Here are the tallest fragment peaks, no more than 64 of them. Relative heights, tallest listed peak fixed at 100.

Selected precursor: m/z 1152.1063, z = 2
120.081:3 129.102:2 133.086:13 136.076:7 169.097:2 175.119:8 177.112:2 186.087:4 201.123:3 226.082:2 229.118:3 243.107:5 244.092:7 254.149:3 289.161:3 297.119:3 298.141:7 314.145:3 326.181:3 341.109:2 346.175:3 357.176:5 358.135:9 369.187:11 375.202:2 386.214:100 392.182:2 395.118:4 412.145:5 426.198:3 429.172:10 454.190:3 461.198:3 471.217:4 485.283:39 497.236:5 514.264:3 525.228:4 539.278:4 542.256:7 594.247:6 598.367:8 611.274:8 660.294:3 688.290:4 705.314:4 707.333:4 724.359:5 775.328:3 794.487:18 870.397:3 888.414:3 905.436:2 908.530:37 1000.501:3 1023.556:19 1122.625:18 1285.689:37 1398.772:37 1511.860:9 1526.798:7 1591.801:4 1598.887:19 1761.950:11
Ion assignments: 175.119 is y1 +R, 289.161 is y3 +GG, 386.214 is y4 +P, 485.283 is y5 +V, 598.367 is y6 +I, 794.487 is y8 +PV, 908.530 is y9 +N, 1023.556 is y10 +D, 1122.625 is y11 +V, 1285.689 is y12 +Y, 1398.772 is y13 +I, 1511.860 is y14 +I, 1598.887 is y15 +S, 1761.950 is y16 +Y, 186.087 is b2 +AN, 314.145 is b3 +Q, 429.172 is b4 +D, 542.256 is b5 +L, 705.314 is b6 +Y, 905.436 is b8 +SI, 369.187 is y4-NH3, 297.119 is b3-NH3, 412.145 is b4-NH3, 525.228 is b5-NH3, 688.290 is b6-NH3, 775.328 is b7-NH3, 888.414 is b8-NH3, 1000.501 is b9-H2O, 514.264 is a5, 201.123 is internal SI, 229.118 is internal DL, 243.107 is internal NQ, 244.092 is internal QD, 254.149 is internal VPG, 357.176 is internal QDL, 358.135 is internal NQD, 392.182 is internal DLY, 426.198 is internal VDNP, 471.217 is internal NQDL, 136.076 is immonium Y
Assignment: ANQDLYSIIYVDNPVIVPGGR
How sure: very high
Close rivals: none
Molecular formula: C104H163N27O32
Calculated mass: 2302.1957 Da
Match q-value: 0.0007
Precursor neutral mass: 2302.198 Da
Residues whose order the peaks leave open: A1-N2, P14-V15

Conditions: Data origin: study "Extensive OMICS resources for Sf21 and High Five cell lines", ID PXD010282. Species in the dataset: Spodoptera frugiperda and Trichoplusia ni. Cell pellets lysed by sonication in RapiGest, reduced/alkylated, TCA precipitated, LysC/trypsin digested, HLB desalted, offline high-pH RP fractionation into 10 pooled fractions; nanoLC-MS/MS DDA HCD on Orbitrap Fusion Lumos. The sample: strain: Sf21; material: cells; extract: tryptic peptides, high pH reversed-phase prefractionated; method: MaxQuant Andromeda peak list, HCD FTMS. The protein sample was treated with trypsin for digestion. Processing: isotope clusters collapsed and converted to charge 1; other peaks left as measured.